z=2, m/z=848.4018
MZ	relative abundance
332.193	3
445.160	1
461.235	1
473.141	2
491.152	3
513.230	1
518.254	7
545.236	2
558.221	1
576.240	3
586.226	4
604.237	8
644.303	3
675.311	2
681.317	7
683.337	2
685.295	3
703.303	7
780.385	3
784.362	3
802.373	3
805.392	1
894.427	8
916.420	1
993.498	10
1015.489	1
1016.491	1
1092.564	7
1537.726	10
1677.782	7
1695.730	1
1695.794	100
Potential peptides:
1) SAN[+0.9840]GC[+57.0215]IVVNVYGEGAGK	near certain, 98%
Explained intensity: 92%
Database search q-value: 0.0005
Protein match: Biopolymer transporter ExbD (Amuc_0547, B2UP15)
Protein's organism: Akkermansia muciniphila
Neutral mass: 1694.789 Da
Residues the ladder does not order: S1-A2, N3-G4, G14-K17
Peak labels: 332.193 = y4, 461.235 = y5, 518.254 = y6, 681.317 = y7, 780.385 = y8, 894.427 = y9, 993.498 = y10, 1092.564 = y11, 683.337 = y13++, 1537.726 = y15, 491.152 = b5, 604.237 = b6, 703.303 = b7, 802.373 = b8, 916.420 = b9, 1015.489 = b10, 473.141 = b5-H2O, 586.226 = b6-H2O, 685.295 = b7-H2O, 784.362 = b8-H2O, 576.240 = a6, 675.311 = a7, 1695.794 = prec, 1016.491 = b10 13C

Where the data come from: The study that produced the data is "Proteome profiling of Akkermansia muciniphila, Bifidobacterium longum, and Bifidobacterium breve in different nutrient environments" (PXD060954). In terms of species, the sample is from Akkermansia muciniphila ATCC BAA-835. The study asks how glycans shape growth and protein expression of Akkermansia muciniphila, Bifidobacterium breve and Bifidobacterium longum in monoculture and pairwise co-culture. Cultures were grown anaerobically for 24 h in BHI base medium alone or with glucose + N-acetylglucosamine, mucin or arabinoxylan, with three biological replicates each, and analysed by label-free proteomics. Experimental condition: strain: ATCC BAA-835; treatment: monoculture; medium: BHI base medium; material: cell pellet; time: 24 h. Proteins were cut into peptides with trypsin. For these measurements the instrument was timsTOF Pro.